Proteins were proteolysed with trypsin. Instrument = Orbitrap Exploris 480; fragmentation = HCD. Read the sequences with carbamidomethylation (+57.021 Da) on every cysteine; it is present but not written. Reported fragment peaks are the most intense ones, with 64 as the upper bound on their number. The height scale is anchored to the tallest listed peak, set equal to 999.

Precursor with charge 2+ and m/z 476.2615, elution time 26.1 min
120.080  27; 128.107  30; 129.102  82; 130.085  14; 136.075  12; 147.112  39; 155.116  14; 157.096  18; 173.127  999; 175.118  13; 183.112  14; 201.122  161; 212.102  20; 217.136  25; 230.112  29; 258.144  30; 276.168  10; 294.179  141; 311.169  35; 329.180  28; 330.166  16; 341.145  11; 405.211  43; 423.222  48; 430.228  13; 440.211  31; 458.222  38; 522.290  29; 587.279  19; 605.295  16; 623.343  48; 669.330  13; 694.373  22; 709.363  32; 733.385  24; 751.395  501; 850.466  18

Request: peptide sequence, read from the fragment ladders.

The neutral mass of the precursor (m/z 476.2615, 2+) is 950.508 Da.

Here is the y series, read from the C-terminus and starting from water plus a proton (19.018):
y1 147.112: +128.094 = K
y2 294.179: +147.067 = F
y3 423.222: +129.043 = E
y4 522.290: +99.068 = V
y5 623.343: +101.053 = T
y6 694.373: +71.030 = A
y7 751.395: +57.022 = G
y8 850.466: +99.071 = V
Final y -> MH+: 101.05 = T

The b series is read from the N-terminus and starts from a proton (1.007):
b2 201.122: +200.115 = a gap, perhaps L/I + S, or T + V
b3 258.144: +57.022 = G
b4 329.180: +71.036 = A
b5 430.228: +101.048 = T

matched_peptide = TVGATVEFK; calculated_mass = 950.507 Da.

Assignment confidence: 99%
Peak identities:
147.112 y(1)
294.179 y(2)
423.222 y(3)
522.290 y(4)
623.343 y(5)
694.373 y(6)
751.395 y(7)
850.466 y(8)
201.122 b(2)
258.144 b(3)
329.180 b(4)
430.228 b(5)
129.102 y(1)-H2O
130.085 y(1)-NH3
276.168 y(2)-H2O
405.211 y(3)-H2O
733.385 y(7)-H2O
183.112 b(2)-H2O
311.169 b(4)-H2O
173.127 a(2)
157.096 VG internal
212.102 GAT-H2O internal
230.112 GAT internal
330.166 TVE internal
120.080 F immonium